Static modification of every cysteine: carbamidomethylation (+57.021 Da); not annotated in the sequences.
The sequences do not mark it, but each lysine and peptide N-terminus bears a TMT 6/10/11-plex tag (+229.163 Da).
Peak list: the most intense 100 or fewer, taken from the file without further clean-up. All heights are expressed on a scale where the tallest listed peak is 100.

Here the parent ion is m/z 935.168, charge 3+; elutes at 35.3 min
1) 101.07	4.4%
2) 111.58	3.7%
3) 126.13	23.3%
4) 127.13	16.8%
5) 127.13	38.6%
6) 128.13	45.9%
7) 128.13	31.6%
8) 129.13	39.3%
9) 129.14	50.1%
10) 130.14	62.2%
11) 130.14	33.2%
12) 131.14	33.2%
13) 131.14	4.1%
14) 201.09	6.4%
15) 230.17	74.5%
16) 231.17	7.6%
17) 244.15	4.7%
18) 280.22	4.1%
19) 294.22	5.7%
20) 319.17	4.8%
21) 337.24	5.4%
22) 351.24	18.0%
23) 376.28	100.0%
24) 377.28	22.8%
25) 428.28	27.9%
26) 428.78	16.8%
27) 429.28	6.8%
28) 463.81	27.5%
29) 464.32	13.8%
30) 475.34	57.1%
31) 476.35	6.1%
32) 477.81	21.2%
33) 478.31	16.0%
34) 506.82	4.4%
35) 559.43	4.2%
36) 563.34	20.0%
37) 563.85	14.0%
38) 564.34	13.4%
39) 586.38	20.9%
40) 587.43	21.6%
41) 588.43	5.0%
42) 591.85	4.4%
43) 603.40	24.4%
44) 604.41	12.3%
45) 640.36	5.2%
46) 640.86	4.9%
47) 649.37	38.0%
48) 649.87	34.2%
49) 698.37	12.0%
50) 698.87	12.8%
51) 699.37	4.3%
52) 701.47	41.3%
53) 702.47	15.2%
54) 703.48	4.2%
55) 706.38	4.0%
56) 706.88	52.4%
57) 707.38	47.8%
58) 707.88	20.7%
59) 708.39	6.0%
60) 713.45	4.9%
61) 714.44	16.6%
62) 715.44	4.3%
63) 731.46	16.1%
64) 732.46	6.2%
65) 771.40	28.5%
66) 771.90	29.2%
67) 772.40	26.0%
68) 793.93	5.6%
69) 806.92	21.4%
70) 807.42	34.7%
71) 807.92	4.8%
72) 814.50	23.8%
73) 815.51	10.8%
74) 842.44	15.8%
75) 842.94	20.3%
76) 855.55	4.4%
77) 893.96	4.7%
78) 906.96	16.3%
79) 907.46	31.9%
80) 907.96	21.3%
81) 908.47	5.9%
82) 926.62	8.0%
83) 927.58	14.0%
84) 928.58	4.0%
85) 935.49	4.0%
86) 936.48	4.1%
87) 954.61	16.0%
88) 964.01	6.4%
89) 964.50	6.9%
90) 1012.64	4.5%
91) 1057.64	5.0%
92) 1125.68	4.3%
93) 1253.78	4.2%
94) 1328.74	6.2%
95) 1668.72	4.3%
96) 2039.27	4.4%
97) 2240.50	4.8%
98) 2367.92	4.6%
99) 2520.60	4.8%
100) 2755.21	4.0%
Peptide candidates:
1) KNPGVGNGDDEAAELM(ox)QQVK (99%)
Modified residues: oxidation on M16; Elemental formula: C110[13C]12H202N29[15N]3O40S; Calculated monoisotopic mass: 2802.4790 Da; Intensity explained: 91%; Cleavages seen: 16 of 19; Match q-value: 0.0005; Species: Mus musculus; Observed mass: 2802.482 Da; Residues whose order the peaks leave open: P3-G4, G6-N7, L15-M16
Peaks accounted for:
| m/z | ion |
|---|---|
| 101.07 | Imm-Q |
| 126.13 | reporter |
| 127.13 | reporter |
| 127.13 | reporter |
| 128.13 | reporter |
| 128.13 | reporter |
| 129.13 | reporter |
| 129.14 | reporter |
| 130.14 | reporter |
| 130.14 | reporter |
| 131.14 | reporter |
| 131.14 | reporter |
| 201.09 | internal-EA |
| 230.17 | whole tag |
| 231.17 | whole tag 13C |
| 294.22 | b1²⁺ |
| 351.24 | b2²⁺ |
| 376.28 | y1 |
| 377.28 | y1 13C |
| 428.28 | b4²⁺ |
| 428.78 | b4²⁺ 13C |
| 429.28 | b4²⁺ 13C2 |
| 475.34 | y2 |
| 476.35 | y2 13C |
| 477.81 | b5²⁺ |
| 478.31 | b5²⁺ 13C |
| 559.43 | a1 |
| 563.34 | b7²⁺ |
| 563.85 | b7²⁺ 13C |
| 564.34 | b7²⁺ 13C2 |
| 586.38 | y3-NH3 |
| 587.43 | b1 |
| 588.43 | b1 13C |
| 591.85 | b8²⁺ |
| 603.40 | y3 |
| 604.41 | y3 13C |
| 640.36 | b9-H2O²⁺ |
| 649.37 | b9²⁺ |
| 649.87 | b9²⁺ 13C |
| 698.37 | b10-NH3²⁺ |
| 698.87 | b10-NH3²⁺ 13C |
| 699.37 | b10-NH3²⁺ 13C2 |
| 701.47 | b2 |
| 702.47 | b2 13C |
| 703.48 | b2 13C2 |
| 706.88 | b10²⁺ |
| 707.38 | b10²⁺ 13C |
| 707.88 | b10²⁺ 13C2 |
| 708.39 | b10²⁺ 13C3 |
| 713.45 | y4-H2O |
| 714.44 | y4-NH3 |
| 715.44 | y4-NH3 13C |
| 731.46 | y4 |
| 732.46 | y4 13C |
| 771.40 | b11²⁺ |
| 771.90 | b11²⁺ 13C |
| 772.40 | b11²⁺ 13C2 |
| 806.92 | b12²⁺ |
| 807.42 | b12²⁺ 13C |
| 807.92 | b12²⁺ 13C2 |
| 814.50 | y5-CH4SO |
| 815.51 | y5-CH4SO 13C |
| 842.44 | b13²⁺ |
| 842.94 | b13²⁺ 13C |
| 855.55 | b4 |
| 906.96 | b14²⁺ |
| 907.46 | b14²⁺ 13C |
| 907.96 | b14²⁺ 13C2 |
| 908.47 | b14²⁺ 13C3 |
| 926.62 | a5 |
| 927.58 | y6-CH4SO |
| 928.58 | y6-CH4SO 13C |
| 954.61 | b5 |
| 1125.68 | b7 |

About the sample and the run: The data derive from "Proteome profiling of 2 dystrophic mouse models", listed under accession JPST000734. Sample: Mus musculus. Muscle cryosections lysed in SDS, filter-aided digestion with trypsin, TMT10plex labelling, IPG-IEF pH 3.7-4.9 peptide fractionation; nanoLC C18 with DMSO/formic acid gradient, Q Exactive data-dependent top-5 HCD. enzyme=trypsin. MS2 spectra: HCD, acquired on Q Exactive.